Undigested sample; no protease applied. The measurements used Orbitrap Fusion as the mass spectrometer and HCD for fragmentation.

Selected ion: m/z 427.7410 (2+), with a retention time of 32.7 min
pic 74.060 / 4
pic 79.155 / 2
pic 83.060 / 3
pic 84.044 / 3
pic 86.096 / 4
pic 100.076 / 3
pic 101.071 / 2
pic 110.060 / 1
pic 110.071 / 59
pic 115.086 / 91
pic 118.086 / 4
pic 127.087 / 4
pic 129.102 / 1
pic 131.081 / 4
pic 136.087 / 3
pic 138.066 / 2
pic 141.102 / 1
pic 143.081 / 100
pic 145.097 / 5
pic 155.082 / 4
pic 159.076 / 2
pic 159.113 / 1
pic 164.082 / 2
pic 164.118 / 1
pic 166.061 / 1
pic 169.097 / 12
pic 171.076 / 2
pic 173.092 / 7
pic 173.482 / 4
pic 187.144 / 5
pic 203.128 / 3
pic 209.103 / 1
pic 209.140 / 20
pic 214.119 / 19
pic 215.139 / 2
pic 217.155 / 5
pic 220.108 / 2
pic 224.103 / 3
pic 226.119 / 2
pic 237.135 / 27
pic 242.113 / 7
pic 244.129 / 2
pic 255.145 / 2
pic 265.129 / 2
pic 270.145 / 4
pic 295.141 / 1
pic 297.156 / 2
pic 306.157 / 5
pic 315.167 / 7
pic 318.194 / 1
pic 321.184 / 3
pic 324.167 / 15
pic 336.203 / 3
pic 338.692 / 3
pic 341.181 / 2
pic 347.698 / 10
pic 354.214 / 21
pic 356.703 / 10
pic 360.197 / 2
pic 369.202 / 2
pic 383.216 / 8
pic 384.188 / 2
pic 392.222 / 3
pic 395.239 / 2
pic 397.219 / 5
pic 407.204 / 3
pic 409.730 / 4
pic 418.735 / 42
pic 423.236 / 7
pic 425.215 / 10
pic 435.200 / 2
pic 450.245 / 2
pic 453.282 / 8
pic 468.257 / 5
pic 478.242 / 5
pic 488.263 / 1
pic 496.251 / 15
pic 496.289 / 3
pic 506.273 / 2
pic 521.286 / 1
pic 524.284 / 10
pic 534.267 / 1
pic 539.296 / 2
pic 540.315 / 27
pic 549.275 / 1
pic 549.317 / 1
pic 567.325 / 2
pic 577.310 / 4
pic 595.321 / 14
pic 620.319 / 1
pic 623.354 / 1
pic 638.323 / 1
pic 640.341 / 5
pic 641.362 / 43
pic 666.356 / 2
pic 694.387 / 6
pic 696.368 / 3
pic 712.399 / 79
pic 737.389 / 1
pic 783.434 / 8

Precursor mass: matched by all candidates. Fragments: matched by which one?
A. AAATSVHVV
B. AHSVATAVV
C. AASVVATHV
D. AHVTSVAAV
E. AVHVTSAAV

AAATSVHVV, option A. Matched b and y ion counts: 17 for A, 8 for B, 10 for C, 9 for D and 7 for E.

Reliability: 99%
Explained peaks: y_1+ at 118.09 | y_2+ at 217.16 | y_3+ at 354.21 | y_4+ at 453.28 | y_5+ at 540.32 | y_6+ at 641.36 | y_6++ at 321.18 | y_7+ at 712.40 | y_7++ at 356.70 | y_8+ at 783.43 | y_8++ at 392.22 | b_2+ at 143.08 | b_3+ at 214.12 | b_4+ at 315.17 | b_7+ at 638.32 | b_8+ at 737.39 | b_8++ at 369.20 | y_1-H2O+ at 100.08 | y_3-H2O+ at 336.20 | y_6-H2O+ at 623.35 | y_7-H2O+ at 694.39 | y_7-H2O++ at 347.70 | y_8-H2O++ at 383.22 | b_4-H2O+ at 297.16 | b_5-H2O+ at 384.19 | b_7-H2O+ at 620.32 | b_8-H2O++ at 360.20 | a_2+ at 115.09 | precursor-H2O++ at 418.74 | internal AT-CO at 145.10 | internal AT-H2O at 155.08 | internal AT at 173.09 | internal VH-CO at 209.14 | internal AAT-H2O at 226.12 | internal VH at 237.14 | internal AAT at 244.13 | internal SVH-H2O at 306.16 | internal SVH at 324.17 | internal SVHV at 423.24 | internal TSVH at 425.22 | immonium T at 74.06 | immonium H at 110.07